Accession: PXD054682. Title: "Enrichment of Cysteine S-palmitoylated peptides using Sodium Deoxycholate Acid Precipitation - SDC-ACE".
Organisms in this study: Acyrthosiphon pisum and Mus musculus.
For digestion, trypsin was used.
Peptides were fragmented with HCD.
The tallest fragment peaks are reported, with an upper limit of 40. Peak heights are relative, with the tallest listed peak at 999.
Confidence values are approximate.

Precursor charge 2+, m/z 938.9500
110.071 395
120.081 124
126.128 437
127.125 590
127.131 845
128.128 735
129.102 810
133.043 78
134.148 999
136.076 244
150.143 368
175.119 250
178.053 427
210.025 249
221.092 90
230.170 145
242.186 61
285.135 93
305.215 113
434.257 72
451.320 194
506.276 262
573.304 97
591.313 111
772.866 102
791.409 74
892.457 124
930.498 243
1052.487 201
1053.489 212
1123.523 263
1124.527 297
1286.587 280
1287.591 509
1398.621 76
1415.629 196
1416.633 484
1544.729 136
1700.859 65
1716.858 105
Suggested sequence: YGIKEYAC[Carbamidomethyl]TAVDMISR 99%
Error: -0.2 ppm; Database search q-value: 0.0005
Ion assignments:
133.043,imm C(cam)
136.076,imm Y
175.119,y1
221.092,b2
506.276,y4
573.304,b5-H2O
591.313,b5
791.409,y7
892.457,y8
1052.487,y9
1053.489,y9 iso1
1123.523,y10
1124.527,y10 iso1
1286.587,y11
1415.629,y12